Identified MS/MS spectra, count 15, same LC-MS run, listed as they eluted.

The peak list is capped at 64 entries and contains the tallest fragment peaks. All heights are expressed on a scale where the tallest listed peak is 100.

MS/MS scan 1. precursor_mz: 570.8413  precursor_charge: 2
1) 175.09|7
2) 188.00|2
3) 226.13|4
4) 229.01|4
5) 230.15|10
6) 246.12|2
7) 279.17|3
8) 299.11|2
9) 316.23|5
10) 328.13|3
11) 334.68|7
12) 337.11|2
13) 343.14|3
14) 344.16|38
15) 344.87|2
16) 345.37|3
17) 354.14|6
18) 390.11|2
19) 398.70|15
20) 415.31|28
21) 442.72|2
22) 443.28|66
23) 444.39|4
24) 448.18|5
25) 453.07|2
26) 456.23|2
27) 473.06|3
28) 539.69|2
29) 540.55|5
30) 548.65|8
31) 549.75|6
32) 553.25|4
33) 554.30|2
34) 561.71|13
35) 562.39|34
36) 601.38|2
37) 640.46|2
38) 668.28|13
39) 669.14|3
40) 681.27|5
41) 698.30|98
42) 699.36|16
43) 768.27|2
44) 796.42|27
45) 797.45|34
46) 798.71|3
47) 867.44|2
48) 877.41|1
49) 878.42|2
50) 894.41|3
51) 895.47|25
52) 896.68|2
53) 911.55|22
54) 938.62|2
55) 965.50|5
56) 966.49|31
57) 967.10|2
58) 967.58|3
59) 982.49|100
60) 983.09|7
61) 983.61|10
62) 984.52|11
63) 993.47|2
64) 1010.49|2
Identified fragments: 175.09 -> y1, 246.12 -> y2, 698.30 -> y6, 797.45 -> y7, 344.16 -> b1, 443.28 -> b2, 668.28 -> b4, 796.42 -> b5, 895.47 -> b6, 966.49 -> b7, 229.01 -> y2-17, 328.13 -> y3-17, 456.23 -> y4-17, 681.27 -> y6-17, 316.23 -> a1, 415.31 -> a2, 867.44 -> a6, 561.71 -> p-18^2, 444.39 -> b2 13C, 669.14 -> b4 13C, 699.36 -> y6 13C
Call: [+229.1629]-NVPQQVAR (prob. 0.99)
Calculated mass: 1139.6614 Da
Organism: Escherichia coli
Observed mass: 1139.668 Da

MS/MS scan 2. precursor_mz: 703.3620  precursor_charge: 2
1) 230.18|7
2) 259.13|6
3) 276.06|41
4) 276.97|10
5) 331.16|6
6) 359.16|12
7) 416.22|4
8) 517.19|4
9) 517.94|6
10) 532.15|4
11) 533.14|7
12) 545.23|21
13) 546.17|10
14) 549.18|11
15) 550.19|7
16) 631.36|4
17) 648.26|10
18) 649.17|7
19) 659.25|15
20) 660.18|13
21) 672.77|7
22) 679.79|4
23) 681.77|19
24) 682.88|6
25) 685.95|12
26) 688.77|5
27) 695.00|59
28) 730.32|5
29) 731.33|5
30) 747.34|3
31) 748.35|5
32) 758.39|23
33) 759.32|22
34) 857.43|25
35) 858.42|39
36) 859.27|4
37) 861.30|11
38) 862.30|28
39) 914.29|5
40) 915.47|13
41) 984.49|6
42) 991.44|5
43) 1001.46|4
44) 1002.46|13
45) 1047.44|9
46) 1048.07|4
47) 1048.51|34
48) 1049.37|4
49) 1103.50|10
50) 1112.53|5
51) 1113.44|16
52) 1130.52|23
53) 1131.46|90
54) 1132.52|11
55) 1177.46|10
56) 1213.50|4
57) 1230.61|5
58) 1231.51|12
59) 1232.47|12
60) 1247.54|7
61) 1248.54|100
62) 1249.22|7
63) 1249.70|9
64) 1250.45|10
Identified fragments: 276.06 -> y2, 549.18 -> y5, 648.26 -> y6, 747.34 -> y7, 861.30 -> y8, 1047.44 -> y10, 359.16 -> b1, 416.22 -> b2, 545.23 -> b3, 659.25 -> b4, 758.39 -> b5, 857.43 -> b6, 914.29 -> b7, 1001.46 -> b8, 1130.52 -> b9, 1231.51 -> b10, 259.13 -> y2-17, 532.15 -> y5-17, 984.49 -> b8-17, 1112.53 -> b9-18, 1113.44 -> b9-17, 1213.50 -> b10-18, 331.16 -> a1, 517.19 -> a3
Call: [+229.1629]-EGENVVGSETR (prob. 0.99)
Calculated mass: 1404.7048 Da
Organism: Escherichia coli
Observed mass: 1404.709 Da

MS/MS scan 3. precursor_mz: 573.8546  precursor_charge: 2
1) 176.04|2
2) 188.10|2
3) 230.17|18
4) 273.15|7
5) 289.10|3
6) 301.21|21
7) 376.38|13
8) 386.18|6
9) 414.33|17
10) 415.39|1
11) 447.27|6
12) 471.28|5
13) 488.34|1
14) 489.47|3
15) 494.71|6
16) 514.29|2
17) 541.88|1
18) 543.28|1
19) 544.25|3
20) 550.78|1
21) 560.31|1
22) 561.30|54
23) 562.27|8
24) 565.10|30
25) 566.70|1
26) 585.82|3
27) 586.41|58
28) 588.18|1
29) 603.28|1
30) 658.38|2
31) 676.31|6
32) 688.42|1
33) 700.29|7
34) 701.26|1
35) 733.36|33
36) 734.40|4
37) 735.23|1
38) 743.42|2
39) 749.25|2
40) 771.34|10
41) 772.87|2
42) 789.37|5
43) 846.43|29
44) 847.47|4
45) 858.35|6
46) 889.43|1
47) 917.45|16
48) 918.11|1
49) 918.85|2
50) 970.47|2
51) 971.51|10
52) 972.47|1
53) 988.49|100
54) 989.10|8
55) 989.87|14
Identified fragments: 376.38 -> y1, 447.27 -> y2, 561.30 -> y3, 676.31 -> y4, 733.36 -> y5, 846.43 -> y6, 301.21 -> b1, 414.33 -> b2, 471.28 -> b3, 586.41 -> b4, 700.29 -> b5, 771.34 -> b6, 544.25 -> y3-17, 273.15 -> a1, 386.18 -> a2, 743.42 -> a6, 565.10 -> p-18^2, 415.39 -> b2 13C, 562.27 -> y3 13C, 701.26 -> b5 13C, 734.40 -> y5 13C, 847.47 -> y6 13C
Call: [+229.1629]-AIGDNAK[+229.1629] (prob. 0.99)
Calculated mass: 1145.6810 Da
Organism: Escherichia coli
Observed mass: 1145.695 Da

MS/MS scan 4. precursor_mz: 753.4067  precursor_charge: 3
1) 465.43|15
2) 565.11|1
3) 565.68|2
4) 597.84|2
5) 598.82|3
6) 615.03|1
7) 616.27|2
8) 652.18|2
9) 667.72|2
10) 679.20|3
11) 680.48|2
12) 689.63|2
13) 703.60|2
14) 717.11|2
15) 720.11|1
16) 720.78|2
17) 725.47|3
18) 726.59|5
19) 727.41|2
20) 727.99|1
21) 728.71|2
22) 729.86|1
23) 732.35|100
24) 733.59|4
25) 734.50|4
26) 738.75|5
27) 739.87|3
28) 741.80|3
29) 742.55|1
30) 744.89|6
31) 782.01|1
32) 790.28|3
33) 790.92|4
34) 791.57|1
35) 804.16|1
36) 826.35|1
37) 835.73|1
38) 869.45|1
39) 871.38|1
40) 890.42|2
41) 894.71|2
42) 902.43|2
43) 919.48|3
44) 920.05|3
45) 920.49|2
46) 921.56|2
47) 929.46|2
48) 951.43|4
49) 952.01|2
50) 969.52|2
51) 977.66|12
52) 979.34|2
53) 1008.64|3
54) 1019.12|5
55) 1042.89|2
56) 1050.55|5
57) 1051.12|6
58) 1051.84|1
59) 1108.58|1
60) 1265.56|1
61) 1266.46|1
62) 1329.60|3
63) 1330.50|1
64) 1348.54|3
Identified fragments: 679.20 -> y5, 1329.60 -> y11, 465.43 -> b4^2, 919.48 -> b12^2, 680.48 -> b8-18^2, 1330.50 -> y11 13C
Call: [+229.1629]-QK[+229.1629]VDLSTFSDEEVM[+15.9949]R (prob. 0.90)
Calculated mass: 2257.1666 Da
Organism: Escherichia coli
Observed mass: 2257.198 Da

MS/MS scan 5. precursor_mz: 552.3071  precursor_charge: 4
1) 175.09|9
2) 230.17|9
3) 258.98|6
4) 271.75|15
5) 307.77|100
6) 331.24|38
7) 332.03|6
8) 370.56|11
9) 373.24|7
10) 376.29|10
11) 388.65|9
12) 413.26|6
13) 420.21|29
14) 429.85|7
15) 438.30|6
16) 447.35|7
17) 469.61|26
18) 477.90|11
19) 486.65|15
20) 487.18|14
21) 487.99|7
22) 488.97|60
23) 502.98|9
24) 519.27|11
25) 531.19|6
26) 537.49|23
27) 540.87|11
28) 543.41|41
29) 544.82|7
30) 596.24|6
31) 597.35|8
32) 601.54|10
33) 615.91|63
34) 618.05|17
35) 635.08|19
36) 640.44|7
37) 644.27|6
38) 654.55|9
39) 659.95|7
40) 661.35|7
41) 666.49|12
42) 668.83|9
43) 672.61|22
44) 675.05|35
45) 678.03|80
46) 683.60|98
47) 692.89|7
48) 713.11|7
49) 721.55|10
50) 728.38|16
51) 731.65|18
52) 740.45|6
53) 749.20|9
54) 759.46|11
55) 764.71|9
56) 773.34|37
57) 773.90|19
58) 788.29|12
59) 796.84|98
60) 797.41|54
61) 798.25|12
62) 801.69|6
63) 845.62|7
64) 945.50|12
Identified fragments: 175.09 -> y1, 661.35 -> y3, 331.24 -> y3^2, 488.97 -> y6^2, 618.05 -> y8^2, 675.05 -> y9^2, 731.65 -> y10^2, 796.84 -> y11^2, 307.77 -> b3^2, 373.24 -> b4^2, 429.85 -> b5^2, 615.91 -> b8^2, 672.61 -> b9^2, 773.34 -> b11^2, 678.03 -> b13^3, 759.46 -> y4-17, 597.35 -> b3-17, 728.38 -> b4-17
Call: [+229.1629]-RLDMLNEELSDK[+229.1629]ER (prob. 0.99)
Calculated mass: 2205.1829 Da
Organism: Escherichia coli
Observed mass: 2205.199 Da

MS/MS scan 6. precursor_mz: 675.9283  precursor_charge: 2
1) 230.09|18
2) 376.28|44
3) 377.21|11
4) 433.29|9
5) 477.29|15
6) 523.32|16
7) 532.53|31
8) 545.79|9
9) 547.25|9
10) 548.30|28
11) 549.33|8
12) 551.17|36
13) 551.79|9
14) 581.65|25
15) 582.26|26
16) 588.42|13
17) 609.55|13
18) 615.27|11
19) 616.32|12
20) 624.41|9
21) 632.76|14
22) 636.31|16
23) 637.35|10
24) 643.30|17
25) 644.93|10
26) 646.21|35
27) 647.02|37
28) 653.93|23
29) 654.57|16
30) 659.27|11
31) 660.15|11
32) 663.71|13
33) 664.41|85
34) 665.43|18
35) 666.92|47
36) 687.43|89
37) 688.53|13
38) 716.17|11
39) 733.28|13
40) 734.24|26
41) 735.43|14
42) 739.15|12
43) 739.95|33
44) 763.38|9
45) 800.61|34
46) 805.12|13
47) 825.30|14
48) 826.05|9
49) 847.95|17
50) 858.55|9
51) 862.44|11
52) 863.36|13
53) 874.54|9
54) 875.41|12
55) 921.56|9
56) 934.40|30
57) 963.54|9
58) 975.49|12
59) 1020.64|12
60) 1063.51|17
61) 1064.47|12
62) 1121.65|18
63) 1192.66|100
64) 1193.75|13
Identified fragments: 376.28 -> y1, 477.29 -> y2, 687.43 -> y4, 800.61 -> y5, 963.54 -> y6, 1020.64 -> y7, 551.17 -> b3, 664.41 -> b4, 874.54 -> b6, 975.49 -> b7, 523.32 -> a3, 666.92 -> p-18^2, 377.21 -> y1 13C, 665.43 -> b4 13C, 688.53 -> y4 13C
Call: [+229.1629]-TGYLPITK[+229.1629] (prob. 0.99)
Calculated mass: 1349.8324 Da
Organism: Escherichia coli
Observed mass: 1349.842 Da

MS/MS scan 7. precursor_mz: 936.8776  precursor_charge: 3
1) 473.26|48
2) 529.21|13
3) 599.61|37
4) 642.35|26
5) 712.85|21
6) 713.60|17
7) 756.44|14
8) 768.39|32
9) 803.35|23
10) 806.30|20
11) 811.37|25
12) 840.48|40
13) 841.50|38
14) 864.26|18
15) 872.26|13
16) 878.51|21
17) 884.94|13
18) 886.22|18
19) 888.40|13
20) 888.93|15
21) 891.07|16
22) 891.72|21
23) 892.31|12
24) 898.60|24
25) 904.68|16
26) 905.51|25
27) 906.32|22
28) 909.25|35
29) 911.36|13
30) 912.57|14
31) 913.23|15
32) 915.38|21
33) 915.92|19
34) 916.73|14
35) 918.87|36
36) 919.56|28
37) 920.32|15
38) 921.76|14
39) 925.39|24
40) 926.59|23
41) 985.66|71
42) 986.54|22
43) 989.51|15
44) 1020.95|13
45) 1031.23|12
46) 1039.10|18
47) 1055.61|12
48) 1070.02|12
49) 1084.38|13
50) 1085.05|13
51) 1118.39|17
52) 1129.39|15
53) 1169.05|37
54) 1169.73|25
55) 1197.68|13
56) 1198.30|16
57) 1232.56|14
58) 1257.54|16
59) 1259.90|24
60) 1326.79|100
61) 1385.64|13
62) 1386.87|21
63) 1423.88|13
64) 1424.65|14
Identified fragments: 473.26 -> y2, 840.48 -> y6, 1197.68 -> y7, 599.61 -> y7^2, 1326.79 -> y8, 1423.88 -> y9, 1055.61 -> y16^2, 1084.38 -> y17^2, 529.21 -> b3, 642.35 -> b4, 756.44 -> b6, 1257.54 -> b11, 1385.64 -> b12, 806.30 -> b14^2, 1169.05 -> b19^2
Call: [+229.1629]-GEILGGMAAVEQPEK[+229.1629]PAAQPK[+229.1629] (prob. 0.99)
Calculated mass: 2807.5824 Da
Organism: Escherichia coli
Observed mass: 2807.611 Da

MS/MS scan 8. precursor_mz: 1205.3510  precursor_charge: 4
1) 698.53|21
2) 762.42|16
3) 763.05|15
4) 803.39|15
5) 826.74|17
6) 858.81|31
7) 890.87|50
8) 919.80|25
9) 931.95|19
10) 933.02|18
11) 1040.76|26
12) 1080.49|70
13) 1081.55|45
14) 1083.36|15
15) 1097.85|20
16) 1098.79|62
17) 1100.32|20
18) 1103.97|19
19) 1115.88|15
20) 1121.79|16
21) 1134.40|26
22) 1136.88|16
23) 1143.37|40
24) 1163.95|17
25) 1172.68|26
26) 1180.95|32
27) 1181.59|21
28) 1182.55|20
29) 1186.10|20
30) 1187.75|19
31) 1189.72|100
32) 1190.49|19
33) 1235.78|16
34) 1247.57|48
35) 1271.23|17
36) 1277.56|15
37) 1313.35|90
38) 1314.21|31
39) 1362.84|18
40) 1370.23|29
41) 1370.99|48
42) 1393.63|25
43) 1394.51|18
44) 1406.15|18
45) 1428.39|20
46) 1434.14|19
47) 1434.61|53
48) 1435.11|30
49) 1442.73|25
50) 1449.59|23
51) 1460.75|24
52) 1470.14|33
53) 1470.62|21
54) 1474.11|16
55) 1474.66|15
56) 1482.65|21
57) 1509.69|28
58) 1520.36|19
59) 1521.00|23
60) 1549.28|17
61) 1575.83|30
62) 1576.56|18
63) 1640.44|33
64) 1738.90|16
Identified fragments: 1080.49 -> y7, 1393.63 -> y10, 1738.90 -> y13, 1370.23 -> y21^2, 1434.61 -> y23^2, 1470.14 -> y24^2, 1520.36 -> y25^2, 803.39 -> b5, 1187.75 -> b8, 698.53 -> b10^2, 762.42 -> b11^2, 826.74 -> b12^2, 890.87 -> b13^2, 1040.76 -> b17^2, 1277.56 -> y19^2 or y9-17, 1406.15 -> y22^2 or b35^3, 1081.55 -> y7 13C, 1394.51 -> y10 13C
Call: [+229.1629]-LM[+15.9949]EIAQQQHAQQQTAGADASANNAK[+229.1629]DDDVVDAEFEEVK[+229.1629] (prob. 0.99)
Calculated mass: 4817.3659 Da
Organism: Escherichia coli
Observed mass: 4817.375 Da

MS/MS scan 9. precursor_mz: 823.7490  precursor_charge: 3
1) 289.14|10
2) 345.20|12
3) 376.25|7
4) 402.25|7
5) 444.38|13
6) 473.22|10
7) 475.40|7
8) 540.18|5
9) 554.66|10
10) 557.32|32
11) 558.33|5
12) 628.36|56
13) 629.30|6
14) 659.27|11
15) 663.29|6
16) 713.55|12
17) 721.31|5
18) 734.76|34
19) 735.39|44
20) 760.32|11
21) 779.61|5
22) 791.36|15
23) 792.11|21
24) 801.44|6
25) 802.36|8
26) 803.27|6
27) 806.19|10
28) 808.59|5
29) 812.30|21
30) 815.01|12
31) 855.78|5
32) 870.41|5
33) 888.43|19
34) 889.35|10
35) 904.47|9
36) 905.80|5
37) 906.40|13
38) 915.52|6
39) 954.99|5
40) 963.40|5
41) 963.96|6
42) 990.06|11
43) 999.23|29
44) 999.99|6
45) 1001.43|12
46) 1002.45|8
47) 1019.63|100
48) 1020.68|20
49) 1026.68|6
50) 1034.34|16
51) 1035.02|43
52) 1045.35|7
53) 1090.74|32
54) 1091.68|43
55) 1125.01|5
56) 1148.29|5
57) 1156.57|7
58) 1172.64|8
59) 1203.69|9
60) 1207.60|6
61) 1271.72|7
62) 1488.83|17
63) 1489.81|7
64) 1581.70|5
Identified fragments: 289.14 -> y2, 402.25 -> y3, 473.22 -> y4, 659.27 -> y6, 760.32 -> y7, 888.43 -> y8, 1001.43 -> y9, 801.44 -> b6, 915.52 -> b7, 1207.60 -> b9, 734.76 -> b11^2, 1581.70 -> b12, 791.36 -> b12^2, 906.40 -> b14^2, 963.40 -> b15^2, 999.23 -> b16^2, 1034.34 -> b17^2, 1090.74 -> b18^2, 870.41 -> y8-18, 990.06 -> b16-18^2, 889.35 -> y8 13C, 1002.45 -> y9 13C
Call: [+229.1629]-SGLNAENYENFIQTDAAINR (prob. 0.90)
Calculated mass: 2468.2135 Da
Organism: Escherichia coli
Observed mass: 2468.225 Da

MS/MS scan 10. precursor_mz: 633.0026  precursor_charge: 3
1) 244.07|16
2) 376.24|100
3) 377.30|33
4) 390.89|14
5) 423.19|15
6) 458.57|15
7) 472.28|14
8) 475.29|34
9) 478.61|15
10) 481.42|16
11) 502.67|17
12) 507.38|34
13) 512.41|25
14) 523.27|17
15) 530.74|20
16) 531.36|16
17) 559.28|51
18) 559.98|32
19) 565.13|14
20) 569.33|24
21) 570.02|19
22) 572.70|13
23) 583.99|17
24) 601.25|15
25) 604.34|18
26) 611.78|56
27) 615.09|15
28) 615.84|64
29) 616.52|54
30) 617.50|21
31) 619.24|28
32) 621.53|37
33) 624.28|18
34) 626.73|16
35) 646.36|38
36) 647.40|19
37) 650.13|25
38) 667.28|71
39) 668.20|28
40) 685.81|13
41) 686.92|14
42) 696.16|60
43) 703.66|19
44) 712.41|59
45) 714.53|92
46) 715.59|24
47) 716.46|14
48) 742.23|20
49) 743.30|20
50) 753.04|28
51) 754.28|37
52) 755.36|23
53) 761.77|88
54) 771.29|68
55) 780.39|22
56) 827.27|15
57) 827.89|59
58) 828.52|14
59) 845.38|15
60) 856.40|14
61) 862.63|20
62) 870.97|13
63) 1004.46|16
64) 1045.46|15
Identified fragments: 376.24 -> y1, 507.38 -> y2, 667.28 -> y3, 780.39 -> y4, 390.89 -> y4^2, 646.36 -> b4, 1004.46 -> b8, 502.67 -> b8^2, 559.28 -> b9^2, 615.84 -> b10^2, 696.16 -> b11^2, 761.77 -> b12^2, 377.30 -> y1 13C, 647.40 -> b4 13C, 668.20 -> y3 13C
Call: [+229.1629]-DAMVPM[+15.9949]GGLLC[+57.0215]MK[+229.1629] (prob. 0.95)
Calculated mass: 1895.9747 Da
Organism: Escherichia coli
Observed mass: 1895.986 Da

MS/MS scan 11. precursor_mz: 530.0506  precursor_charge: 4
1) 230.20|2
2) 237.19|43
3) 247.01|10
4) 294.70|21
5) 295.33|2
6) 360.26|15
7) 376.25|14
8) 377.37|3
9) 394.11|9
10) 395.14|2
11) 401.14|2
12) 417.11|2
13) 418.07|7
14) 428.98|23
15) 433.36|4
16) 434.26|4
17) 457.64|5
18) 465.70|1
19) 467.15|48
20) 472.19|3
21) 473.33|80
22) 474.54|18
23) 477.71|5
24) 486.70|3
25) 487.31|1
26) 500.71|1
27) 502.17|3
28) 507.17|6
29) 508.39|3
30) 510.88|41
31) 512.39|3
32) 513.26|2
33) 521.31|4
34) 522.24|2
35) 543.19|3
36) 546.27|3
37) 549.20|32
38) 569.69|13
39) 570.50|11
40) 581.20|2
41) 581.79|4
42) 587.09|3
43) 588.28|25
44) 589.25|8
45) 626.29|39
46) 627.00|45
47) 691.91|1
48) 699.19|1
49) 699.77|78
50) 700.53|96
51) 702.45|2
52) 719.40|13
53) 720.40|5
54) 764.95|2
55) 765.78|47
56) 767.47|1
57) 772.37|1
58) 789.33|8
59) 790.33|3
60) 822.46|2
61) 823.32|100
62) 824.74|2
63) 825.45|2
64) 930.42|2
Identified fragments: 376.25 -> y1, 473.33 -> y2, 588.28 -> y3, 294.70 -> y3^2, 719.40 -> y4, 360.26 -> y4^2, 472.19 -> b2, 428.98 -> b5^2, 569.69 -> b8^2, 626.29 -> b9^2, 699.77 -> b10^2, 765.78 -> b11^2, 702.45 -> y4-17, 823.32 -> y12^2 or b12^2, 377.37 -> y1 13C, 589.25 -> y3 13C, 720.40 -> y4 13C
Call: [+229.1629]-EIPMRPGQLFMDPK[+229.1629] (prob. 0.99)
Calculated mass: 2116.1579 Da
Observed mass: 2116.173 Da

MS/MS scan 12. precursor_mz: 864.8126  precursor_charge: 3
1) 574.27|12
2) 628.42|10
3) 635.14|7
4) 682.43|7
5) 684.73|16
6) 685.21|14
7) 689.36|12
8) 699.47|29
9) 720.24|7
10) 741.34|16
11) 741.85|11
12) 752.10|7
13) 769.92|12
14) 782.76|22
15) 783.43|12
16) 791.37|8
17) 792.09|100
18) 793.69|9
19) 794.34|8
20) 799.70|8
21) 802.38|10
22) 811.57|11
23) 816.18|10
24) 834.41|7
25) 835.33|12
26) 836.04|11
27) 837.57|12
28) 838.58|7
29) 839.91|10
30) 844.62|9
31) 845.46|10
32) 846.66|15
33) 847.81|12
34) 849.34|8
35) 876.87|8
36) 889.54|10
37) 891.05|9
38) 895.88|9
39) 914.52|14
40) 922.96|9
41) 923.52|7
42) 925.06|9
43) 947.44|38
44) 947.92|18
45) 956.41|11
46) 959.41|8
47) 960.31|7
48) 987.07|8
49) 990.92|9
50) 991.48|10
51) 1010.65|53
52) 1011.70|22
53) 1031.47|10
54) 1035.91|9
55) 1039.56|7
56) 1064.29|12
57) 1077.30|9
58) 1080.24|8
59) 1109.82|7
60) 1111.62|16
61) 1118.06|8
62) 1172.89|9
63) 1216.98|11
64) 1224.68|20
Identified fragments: 699.47 -> y4, 1010.65 -> y7, 1111.62 -> y8, 1224.68 -> y9, 628.42 -> b11^2, 685.21 -> b12^2, 741.34 -> b13^2, 792.09 -> b14^2, 947.44 -> b17^2, 682.43 -> y4-17, 987.07 -> b18-18^2, 1011.70 -> y7 13C
Call: [+229.1629]-GHAAFAEGVGEILTPVDPPEK[+229.1629] (prob. 0.90)
Calculated mass: 2591.4001 Da
Organism: Escherichia coli
Observed mass: 2591.416 Da

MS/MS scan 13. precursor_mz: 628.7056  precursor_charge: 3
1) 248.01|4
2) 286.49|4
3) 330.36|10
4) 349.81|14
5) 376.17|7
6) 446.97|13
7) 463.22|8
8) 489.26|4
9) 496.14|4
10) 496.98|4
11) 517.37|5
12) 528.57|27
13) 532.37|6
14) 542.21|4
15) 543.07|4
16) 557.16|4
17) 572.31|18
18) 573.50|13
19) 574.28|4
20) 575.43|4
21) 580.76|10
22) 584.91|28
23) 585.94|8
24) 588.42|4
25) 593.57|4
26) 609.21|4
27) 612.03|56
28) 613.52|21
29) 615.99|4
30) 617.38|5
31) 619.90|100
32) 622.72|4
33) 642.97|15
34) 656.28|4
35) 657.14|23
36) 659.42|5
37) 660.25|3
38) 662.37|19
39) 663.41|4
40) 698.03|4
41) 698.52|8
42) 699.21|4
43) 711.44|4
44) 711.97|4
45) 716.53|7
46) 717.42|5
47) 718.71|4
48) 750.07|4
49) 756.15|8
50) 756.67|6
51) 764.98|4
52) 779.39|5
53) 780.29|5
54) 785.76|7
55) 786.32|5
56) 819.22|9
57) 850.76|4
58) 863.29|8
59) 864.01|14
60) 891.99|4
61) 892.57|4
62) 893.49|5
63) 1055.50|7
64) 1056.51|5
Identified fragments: 376.17 -> y1, 572.31 -> y3, 659.42 -> y4, 330.36 -> y4^2, 716.53 -> y5, 779.39 -> b5, 892.57 -> b6, 446.97 -> b6^2, 1055.50 -> b7, 528.57 -> b7^2, 584.91 -> b8^2, 613.52 -> b9^2, 657.14 -> b10^2, 1056.51 -> b7 13C
Call: [+229.1629]-LESGYLYLGSPVK[+229.1629] (prob. 0.90)
Calculated mass: 1883.0810 Da
Organism: Escherichia coli
Observed mass: 1883.095 Da

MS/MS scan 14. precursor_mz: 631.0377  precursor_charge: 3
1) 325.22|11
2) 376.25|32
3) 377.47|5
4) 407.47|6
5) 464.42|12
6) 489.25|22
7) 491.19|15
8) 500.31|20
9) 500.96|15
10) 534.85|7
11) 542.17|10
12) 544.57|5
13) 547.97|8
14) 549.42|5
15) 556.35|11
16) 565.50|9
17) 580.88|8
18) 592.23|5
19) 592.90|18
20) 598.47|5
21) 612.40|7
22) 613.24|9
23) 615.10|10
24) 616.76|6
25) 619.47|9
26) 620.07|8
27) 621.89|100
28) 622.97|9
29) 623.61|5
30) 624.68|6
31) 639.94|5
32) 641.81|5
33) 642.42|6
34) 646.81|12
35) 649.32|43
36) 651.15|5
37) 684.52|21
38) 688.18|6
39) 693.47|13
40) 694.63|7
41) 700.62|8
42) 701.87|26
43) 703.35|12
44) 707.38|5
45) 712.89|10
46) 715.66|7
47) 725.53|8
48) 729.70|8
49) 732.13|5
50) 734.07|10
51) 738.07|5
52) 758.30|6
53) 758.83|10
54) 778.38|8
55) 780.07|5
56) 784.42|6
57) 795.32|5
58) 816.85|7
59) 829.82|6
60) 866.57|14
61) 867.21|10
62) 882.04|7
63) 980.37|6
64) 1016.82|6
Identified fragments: 376.25 -> y1, 489.25 -> y2, 649.32 -> y3, 325.22 -> y3^2, 725.53 -> y10^2, 556.35 -> b3, 703.35 -> b4, 565.50 -> b8^2, 621.89 -> b9^2, 701.87 -> b10^2, 758.83 -> b11^2
Call: [+229.1629]-VLNFPQSNLC[+57.0215]LK[+229.1629] (prob. 0.99)
Calculated mass: 1890.0803 Da
Organism: Escherichia coli
Observed mass: 1890.091 Da

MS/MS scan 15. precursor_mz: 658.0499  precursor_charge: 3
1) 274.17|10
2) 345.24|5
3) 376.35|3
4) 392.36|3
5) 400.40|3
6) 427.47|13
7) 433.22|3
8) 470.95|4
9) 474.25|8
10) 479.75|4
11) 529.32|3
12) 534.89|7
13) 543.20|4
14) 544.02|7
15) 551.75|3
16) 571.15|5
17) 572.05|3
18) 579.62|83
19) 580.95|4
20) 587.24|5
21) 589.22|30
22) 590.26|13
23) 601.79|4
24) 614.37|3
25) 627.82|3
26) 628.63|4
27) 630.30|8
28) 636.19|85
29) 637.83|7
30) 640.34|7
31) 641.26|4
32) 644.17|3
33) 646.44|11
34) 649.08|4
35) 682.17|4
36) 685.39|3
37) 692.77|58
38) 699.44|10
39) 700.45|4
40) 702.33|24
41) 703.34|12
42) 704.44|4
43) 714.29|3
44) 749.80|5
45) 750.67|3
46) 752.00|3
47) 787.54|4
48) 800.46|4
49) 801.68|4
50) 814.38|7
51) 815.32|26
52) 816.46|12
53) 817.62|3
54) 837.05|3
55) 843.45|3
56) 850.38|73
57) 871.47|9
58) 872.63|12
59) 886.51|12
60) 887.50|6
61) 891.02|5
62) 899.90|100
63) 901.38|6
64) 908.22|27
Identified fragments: 274.17 -> y2, 345.24 -> y3, 474.25 -> y4, 589.22 -> y5, 702.33 -> y6, 886.51 -> y8, 699.44 -> b5, 800.46 -> b6, 871.47 -> b7, 579.62 -> b10^2, 636.19 -> b11^2, 692.77 -> b12^2, 850.38 -> b15^2, 899.90 -> b16^2, 815.32 -> y16^2 or y7, 590.26 -> y5 13C, 700.45 -> b5 13C, 703.34 -> y6 13C, 887.50 -> y8 13C
Call: [+229.1629]-IVTGVTASQALLDEAVR (prob. 0.99)
Calculated mass: 1971.1203 Da
Organism: Escherichia coli
Observed mass: 1971.128 Da

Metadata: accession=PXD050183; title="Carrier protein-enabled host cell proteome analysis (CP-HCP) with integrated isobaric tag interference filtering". The material is from Escherichia coli. Sample conditions: strain: DH5-alpha; material: cell lysate digest; medium: LB broth. Enzyme used for proteolysis: trypsin. Fragmentation was carried out by CID, with Orbitrap Fusion as the instrument. Fragments were measured at unit resolution, so match them within 0.5 m/z.